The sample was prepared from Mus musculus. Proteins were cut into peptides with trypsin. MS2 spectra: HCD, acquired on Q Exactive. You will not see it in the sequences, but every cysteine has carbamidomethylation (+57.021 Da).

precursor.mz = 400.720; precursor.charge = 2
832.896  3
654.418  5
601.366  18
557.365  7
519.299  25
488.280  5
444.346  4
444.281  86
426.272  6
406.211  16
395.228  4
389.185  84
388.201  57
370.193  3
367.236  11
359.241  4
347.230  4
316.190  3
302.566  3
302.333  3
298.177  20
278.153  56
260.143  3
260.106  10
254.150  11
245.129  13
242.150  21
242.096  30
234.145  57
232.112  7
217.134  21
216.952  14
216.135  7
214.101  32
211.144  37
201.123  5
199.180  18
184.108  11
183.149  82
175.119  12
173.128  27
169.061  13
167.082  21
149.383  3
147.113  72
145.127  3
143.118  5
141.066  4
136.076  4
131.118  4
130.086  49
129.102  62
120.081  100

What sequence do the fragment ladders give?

The 2+ precursor at m/z 400.720 corresponds to a neutral mass of 799.425 Da.

The y series is read from the C-terminus and starts from water plus a proton (19.018):
y1 147.113: +128.095 = K
y2 278.153: +131.040 = M
y3 406.211: +128.058 = Q
y4 519.299: +113.088 = L/I
Beyond the last y ion, up to the whole peptide (MH+): 281.13 = a gap, left open

b ions, from the N-terminus, starting at a proton (1.007):
b 169.061: +168.054 = a gap, left open
b 395.228: +226.167 = a mass that would fit L/I + L/I
(MH+ - H2O) less the final b ion: 387.19 = a gap, left open

The complement of y 519.299 lies 113.08 from b 169.061: L/I

The steps fix {168.054}LLQMK, where a mass stands for residues that they leave open. Each L may be isoleucine.

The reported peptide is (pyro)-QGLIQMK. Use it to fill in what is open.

168.054: (pyro)-QG, 168.053 by calculation
Whole peptide: calculated 799.426 Da, measured 799.425.

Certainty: secure
Annotated peaks:
y(1)-H2O	129.102
y(1)-NH3	130.086
a(2)	141.066
y(1)	147.113
b(2)	169.061
a(3)	254.150
y(2)-H2O	260.143
y(2)	278.153
a(4)	367.236
y(3)-H2O	388.201
y(3)-NH3	389.185
b(4)	395.228
y(3)	406.211
y(4)	519.299
Another precursor seems to contribute: FPIPISK [z=2] - y(2) 234.145, b(2) 245.129, y(3) 347.230, y(4) 444.281, y(5) 557.365, y(6) 654.418